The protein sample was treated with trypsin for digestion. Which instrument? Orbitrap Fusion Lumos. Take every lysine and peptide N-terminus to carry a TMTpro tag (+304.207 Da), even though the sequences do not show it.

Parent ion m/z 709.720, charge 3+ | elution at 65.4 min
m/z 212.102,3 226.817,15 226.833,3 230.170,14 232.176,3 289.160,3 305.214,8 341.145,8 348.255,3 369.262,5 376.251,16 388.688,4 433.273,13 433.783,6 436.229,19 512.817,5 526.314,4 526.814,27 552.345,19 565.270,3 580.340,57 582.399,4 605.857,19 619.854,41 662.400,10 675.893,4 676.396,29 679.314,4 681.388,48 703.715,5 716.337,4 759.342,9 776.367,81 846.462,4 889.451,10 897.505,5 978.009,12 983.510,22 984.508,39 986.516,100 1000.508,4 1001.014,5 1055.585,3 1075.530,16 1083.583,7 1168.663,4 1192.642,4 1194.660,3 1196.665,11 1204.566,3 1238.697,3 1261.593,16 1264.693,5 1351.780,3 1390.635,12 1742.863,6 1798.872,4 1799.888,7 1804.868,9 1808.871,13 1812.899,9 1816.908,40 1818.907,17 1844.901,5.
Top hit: KEGEWIPNEFGGR
Chance of being right: 0.99
Competing matches: none
Formula: C84[13C]14H149N21[15N]4O27; Calculated mass: 2126.1406 Da; Share of listed intensity explained: 36%; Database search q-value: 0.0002; Residues the ladder does not order: G11-R13
Peak identities:
- y3, 289.160
- y4, 436.229
- y5, 565.270
- y6, 679.314
- y7, 776.367
- y7++, 388.688
- y8, 889.451
- y9, 1075.530
- y10, 1204.566
- y11, 1261.593
- y12, 1390.635
- b1++, 369.262
- b2++, 433.783
- b4++, 526.814
- b5, 1238.697
- b5++, 619.854
- b6, 1351.780
- b6++, 676.396
- b9++, 846.462
- y7-NH3, 759.342
- parent-H2O+++, 703.715
- internal PNE, 341.145
- cleaved tag, 305.214